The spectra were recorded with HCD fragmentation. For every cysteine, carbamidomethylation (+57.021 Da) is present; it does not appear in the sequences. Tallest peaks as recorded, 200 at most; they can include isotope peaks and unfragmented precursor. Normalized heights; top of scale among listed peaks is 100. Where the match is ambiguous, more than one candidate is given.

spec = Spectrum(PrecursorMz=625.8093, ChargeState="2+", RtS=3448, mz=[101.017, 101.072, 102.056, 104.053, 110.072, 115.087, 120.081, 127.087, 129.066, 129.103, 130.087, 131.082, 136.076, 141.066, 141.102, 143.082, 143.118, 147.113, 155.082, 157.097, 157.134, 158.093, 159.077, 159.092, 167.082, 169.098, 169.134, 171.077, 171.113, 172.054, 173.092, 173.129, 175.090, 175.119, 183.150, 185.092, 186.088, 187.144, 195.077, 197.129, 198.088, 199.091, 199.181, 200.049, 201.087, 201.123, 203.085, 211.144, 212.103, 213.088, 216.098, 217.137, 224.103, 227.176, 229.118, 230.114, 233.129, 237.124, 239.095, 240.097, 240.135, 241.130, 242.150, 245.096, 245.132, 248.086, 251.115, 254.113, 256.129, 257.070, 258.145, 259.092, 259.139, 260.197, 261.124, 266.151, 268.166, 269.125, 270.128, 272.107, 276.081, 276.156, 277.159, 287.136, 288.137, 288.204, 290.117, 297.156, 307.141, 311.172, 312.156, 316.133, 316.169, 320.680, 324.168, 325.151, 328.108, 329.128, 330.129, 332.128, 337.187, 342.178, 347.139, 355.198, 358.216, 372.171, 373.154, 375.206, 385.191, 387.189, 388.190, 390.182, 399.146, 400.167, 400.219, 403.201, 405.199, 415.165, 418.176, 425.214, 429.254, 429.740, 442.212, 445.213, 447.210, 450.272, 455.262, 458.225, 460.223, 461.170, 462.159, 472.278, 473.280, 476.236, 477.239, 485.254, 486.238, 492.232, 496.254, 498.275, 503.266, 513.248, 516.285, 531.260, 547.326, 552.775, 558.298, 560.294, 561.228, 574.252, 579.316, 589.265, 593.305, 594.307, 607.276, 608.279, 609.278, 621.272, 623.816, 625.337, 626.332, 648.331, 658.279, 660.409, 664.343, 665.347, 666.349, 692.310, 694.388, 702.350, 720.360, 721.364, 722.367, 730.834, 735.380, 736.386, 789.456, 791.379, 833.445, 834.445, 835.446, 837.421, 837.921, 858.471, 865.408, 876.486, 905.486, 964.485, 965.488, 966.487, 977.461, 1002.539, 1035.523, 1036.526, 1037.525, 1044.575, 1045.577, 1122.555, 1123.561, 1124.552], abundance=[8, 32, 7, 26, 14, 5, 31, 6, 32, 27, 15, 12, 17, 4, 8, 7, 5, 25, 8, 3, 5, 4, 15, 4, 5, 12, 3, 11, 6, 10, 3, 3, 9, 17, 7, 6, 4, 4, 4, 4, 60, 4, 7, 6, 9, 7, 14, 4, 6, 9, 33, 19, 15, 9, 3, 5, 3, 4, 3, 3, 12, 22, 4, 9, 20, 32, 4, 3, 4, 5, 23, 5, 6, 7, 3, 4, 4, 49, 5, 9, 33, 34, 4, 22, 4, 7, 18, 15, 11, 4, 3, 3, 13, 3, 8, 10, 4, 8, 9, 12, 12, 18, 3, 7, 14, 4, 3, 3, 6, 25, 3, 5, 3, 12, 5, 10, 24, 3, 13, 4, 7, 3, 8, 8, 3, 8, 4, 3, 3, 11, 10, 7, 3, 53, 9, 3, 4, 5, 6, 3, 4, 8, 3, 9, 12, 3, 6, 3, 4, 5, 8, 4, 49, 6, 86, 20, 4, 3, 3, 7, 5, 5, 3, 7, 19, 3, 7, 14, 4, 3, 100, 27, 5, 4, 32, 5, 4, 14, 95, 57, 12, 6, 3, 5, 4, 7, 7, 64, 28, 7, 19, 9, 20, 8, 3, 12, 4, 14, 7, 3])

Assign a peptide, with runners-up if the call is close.
GASAMLIMAEEK
Chance of being right: 99%

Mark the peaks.
101.072 a2 | 102.056 imm. E | 104.053 imm. M | 129.066 b2 | 129.103 y1-H2O | 130.087 y1-NH3 | 131.082 internal AS-CO | 141.066 internal AS-H2O | 147.113 y1 | 159.077 internal AS | 173.092 internal AE-CO | 175.090 internal AM-CO | 198.088 b3-H2O | 199.091 b3-H2O isotope | 199.181 internal LI-CO | 201.087 internal AE | 203.085 internal AM | 212.103 internal ASA-H2O | 216.098 b3 | 217.137 internal ML-CO | 227.176 internal LI | 230.114 internal ASA | 245.132 internal ML | 258.145 y2-H2O | 259.092 internal EE | 259.139 a4 | 269.125 b4-H2O | 270.128 b4-H2O isotope | 272.107 internal SAM-H2O | 276.156 y2 | 277.159 y2 isotope | 287.136 b4 | 288.137 b4 isotope | 290.117 internal SAM | 316.169 internal AML | 330.129 internal AEE | 332.128 internal MAE | 358.216 internal MLI | 387.189 y3-H2O | 388.190 y3-H2O isotope | 390.182 a5 | 400.167 b5-H2O | 403.201 internal SAML | 405.199 y3 | 418.176 b5 | 429.254 internal AMLI | 445.213 internal IMAE | 458.225 y4-H2O | 461.170 internal MAEE | 476.236 y4 | 477.239 y4 isotope | 503.266 a6 | 513.248 b6-H2O | 531.260 b6 | 552.775 y10-H2O++ | 589.265 y5-H2O | 607.276 y5 | 608.279 y5 isotope | 609.278 y5 2nd isotope | 702.350 y6-H2O | 720.360 y6 | 721.364 y6 isotope | 722.367 y6 2nd isotope | 833.445 y7 | 834.445 y7 isotope | 835.446 y7 2nd isotope | 964.485 y8 | 965.488 y8 isotope | 966.487 y8 2nd isotope | 1035.523 y9 | 1036.526 y9 isotope | 1037.525 y9 2nd isotope | 1122.555 y10 | 1123.561 y10 isotope